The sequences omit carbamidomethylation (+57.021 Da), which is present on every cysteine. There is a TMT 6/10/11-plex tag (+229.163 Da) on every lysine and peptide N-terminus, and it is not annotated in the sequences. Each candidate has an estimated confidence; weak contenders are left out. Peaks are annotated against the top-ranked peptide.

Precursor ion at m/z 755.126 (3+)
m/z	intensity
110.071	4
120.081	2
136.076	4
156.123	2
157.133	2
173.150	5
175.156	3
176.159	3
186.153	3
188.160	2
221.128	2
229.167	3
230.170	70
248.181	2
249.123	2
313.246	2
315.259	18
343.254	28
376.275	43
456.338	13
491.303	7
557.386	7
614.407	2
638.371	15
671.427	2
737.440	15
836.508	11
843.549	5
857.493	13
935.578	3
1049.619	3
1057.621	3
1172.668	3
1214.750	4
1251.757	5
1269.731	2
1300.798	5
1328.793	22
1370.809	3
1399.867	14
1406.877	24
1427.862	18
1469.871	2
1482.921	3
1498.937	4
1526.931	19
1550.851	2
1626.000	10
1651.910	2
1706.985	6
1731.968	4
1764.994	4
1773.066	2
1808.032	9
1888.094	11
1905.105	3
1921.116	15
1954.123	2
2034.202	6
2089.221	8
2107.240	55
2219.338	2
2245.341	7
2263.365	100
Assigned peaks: 376.275 is y1, 491.303 is y2, 638.371 is y3, 737.440 is y4, 836.508 is y5, 935.578 is y6, 1049.619 is y7, 1406.877 is y8, 1706.985 is y12, 1808.032 is y13, 1921.116 is y14, 343.254 is b1, 456.338 is b2, 557.386 is b3, 614.407 is b4, 671.427 is b5, 857.493 is b7, 1214.750 is b8, 1328.793 is b9, 1427.862 is b10, 1526.931 is b11, 1626.000 is b12, 1773.066 is b13, 1888.094 is b14, 315.259 is a1, 1300.798 is a9, 1399.867 is a10, 1498.937 is a11, 2263.365 is parent, 120.081 is immonium F, 230.170 is intact tag
Top hit: ILTGGADKNVVVFDK
How sure: 99%
Alternative assignments: nothing close
Elemental formula: C95[13C]12H178N21[15N]3O28 | Calculated mass: 2262.3556 Da | Intensity explained: 77% | Bond coverage: 13 of 14 | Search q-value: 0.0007 | Measured neutral mass: 2262.356 Da | Residues the ladder does not order: A6-D7

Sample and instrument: Organism: Homo sapiens. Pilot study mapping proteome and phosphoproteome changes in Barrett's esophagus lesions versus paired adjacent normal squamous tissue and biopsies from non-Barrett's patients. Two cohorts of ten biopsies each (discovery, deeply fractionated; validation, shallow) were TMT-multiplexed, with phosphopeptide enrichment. Sample conditions: material: esophageal biopsy; multiplexed: Barrett's esophagus, paired adjacent normal and non-Barrett's control biopsies. The digest was prepared with trypsin. These spectra were measured on Q Exactive HF-X. The software merged each recognised isotope cluster into one peak at charge 1.